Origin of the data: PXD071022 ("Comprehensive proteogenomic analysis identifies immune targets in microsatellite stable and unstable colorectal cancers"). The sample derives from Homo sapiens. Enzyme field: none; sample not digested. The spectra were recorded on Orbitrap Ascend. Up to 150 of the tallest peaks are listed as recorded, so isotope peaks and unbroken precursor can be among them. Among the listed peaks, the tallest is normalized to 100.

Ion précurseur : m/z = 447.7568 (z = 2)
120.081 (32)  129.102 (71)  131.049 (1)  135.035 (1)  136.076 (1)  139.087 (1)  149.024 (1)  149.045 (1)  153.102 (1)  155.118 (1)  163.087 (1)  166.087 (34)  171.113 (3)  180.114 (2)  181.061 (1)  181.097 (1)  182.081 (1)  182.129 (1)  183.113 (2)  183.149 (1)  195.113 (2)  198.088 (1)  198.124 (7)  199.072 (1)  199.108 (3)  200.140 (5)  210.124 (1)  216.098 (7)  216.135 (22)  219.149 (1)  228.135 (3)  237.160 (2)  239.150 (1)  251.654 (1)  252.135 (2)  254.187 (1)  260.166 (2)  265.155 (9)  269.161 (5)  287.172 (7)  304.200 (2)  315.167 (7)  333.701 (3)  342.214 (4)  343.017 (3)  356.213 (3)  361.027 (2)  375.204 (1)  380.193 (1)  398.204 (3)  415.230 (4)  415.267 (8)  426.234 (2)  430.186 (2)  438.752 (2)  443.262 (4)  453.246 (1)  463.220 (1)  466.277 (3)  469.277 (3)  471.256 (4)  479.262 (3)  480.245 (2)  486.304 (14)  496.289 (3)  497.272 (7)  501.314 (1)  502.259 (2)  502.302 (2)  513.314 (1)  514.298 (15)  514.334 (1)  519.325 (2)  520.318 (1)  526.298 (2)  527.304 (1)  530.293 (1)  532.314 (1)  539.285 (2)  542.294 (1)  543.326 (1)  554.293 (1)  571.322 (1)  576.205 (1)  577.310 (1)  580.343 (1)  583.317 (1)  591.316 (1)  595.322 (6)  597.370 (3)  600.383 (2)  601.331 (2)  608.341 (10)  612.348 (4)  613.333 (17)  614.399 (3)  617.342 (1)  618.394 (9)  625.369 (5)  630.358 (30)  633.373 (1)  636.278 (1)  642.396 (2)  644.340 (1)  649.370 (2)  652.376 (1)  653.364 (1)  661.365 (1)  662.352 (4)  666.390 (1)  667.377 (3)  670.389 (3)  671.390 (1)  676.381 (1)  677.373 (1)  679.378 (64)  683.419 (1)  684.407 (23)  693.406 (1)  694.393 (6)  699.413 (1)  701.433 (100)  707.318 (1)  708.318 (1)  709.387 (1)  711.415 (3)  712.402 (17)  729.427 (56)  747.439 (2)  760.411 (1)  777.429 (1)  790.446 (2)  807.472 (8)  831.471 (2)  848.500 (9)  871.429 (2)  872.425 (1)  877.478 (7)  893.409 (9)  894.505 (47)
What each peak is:
mz,ion
166.087,y1+
265.155,y2+
480.245,y4+
608.341,y5+
679.378,y6+
807.472,y7+
216.135,b2+
287.172,b3+
415.267,b4+
502.302,b5+
251.654,b5++
630.358,b6+
729.427,b7+
375.204,y3-H2O+
463.220,y4-NH3+
591.316,y5-NH3+
661.365,y6-H2O+
662.352,y6-NH3+
790.446,y7-NH3+
198.124,b2-H2O+
199.108,b2-NH3+
269.161,b3-H2O+
612.348,b6-H2O+
613.333,b6-NH3+
711.415,b7-H2O+
712.402,b7-NH3+
356.213,b7-H2O++
701.433,a7+
438.752,parent-H2O++
894.505,parent+
198.088,internal-SQ-H2O
200.140,internal-KA
216.098,internal-SQ
228.135,internal-QV
315.167,internal-SQV
415.230,internal-AKSQ
443.262,internal-KSQV
120.081,imm(F)
Proposed peptide: SKAKSQVF (99%)
Modified residues: none
Chemical formula: C40H67N11O12
Monoisotopic mass: 893.4971 Da
Precursor error: +2.2 ppm
Matched intensity: 64%
From protein: SH3 domain-containing protein 19 (SH3D19, Q5HYK7)
Position in protein: 385-392
Organism: Homo sapiens
Measured neutral mass: 893.499 Da
Order taken from the database: none